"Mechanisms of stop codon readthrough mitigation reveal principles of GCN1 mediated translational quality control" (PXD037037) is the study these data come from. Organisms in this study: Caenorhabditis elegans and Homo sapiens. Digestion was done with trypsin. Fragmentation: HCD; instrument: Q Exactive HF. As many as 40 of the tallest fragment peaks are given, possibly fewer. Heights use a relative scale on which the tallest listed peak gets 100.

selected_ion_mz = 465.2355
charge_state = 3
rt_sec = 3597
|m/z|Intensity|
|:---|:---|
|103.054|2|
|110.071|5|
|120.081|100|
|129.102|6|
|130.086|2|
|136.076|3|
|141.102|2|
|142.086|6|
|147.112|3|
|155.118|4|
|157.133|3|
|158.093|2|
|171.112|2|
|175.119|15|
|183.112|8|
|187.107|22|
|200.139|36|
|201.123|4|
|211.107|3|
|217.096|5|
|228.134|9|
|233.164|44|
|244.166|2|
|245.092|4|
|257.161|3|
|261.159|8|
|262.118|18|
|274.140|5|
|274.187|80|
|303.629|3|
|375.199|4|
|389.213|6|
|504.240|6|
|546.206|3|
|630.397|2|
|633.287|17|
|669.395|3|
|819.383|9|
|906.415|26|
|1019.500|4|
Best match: LFNLSK(cm)EDDVR
Confidence: 75%
Observed mass: 1392.685 Da
Assigned peaks:
- 120.081: imm F
- 158.093: y1-NH3
- 175.119: y1
- 183.112: int LS-H2O
- 200.139: int NL-CO
- 201.123: int LS
- 228.134: int NL
- 233.164: a2
- 257.161: y2-NH3
- 261.159: b2
- 262.118: int FN
- 274.140: int SK(cm)
- 274.187: y2
- 375.199: b3
- 389.213: y3
- 504.240: y4
- 546.206: int K(cm)EDD
- 633.287: y5
- 819.383: y6
- 906.415: y7
- 1019.500: y8